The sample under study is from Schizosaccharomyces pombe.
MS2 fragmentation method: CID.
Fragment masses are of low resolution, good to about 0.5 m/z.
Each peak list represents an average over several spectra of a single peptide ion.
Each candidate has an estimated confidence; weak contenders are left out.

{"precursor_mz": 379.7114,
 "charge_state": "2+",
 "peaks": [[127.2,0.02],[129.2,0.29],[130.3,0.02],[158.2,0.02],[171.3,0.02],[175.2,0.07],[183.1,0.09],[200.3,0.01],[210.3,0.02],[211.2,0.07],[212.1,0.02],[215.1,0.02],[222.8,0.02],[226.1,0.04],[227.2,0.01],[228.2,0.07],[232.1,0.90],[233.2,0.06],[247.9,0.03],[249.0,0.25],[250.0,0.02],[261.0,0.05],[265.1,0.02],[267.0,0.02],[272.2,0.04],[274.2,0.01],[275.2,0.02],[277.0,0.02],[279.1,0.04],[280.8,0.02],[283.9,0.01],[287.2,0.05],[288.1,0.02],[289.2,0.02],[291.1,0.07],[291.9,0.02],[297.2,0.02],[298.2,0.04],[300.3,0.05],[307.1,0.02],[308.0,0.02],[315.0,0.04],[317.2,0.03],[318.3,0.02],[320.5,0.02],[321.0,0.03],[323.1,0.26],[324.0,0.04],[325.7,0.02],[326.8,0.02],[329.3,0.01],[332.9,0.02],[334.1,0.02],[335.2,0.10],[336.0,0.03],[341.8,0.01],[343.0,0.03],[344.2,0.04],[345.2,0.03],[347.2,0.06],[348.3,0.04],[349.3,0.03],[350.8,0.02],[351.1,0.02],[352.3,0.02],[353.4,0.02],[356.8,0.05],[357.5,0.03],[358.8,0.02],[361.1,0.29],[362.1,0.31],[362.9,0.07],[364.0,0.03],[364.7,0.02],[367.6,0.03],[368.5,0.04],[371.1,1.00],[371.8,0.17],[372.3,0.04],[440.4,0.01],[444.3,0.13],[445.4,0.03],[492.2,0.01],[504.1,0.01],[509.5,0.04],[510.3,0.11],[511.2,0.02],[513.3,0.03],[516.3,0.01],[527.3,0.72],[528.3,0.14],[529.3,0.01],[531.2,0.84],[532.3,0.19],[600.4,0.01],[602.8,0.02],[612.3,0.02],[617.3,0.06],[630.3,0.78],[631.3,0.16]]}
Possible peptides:
1) KVSPDGR, probability 0.99
Modifications: none | Monoisotopic mass: 757.4083 Da | Share of listed intensity explained: 59% | Protein: H/ACA ribonucleoprotein complex subunit nop10 (nop10, Q9P7M5) | Location: 19-25 | Taxon: Schizosaccharomyces pombe
Labelled peaks:
175.2: y1
211.2: b2-NH3
228.2: b2
232.1: y2
287.2: a3
298.2: b3-NH3
347.2: y3
371.1: precursor-H2O^2
444.3: y4
445.4: y4+i
510.3: b5-NH3
511.2: b5-NH3+i
513.3: y5-H2O
527.3: b5
528.3: b5+i
531.2: y5
532.3: y5+i
612.3: y6-H2O
630.3: y6
631.3: y6+i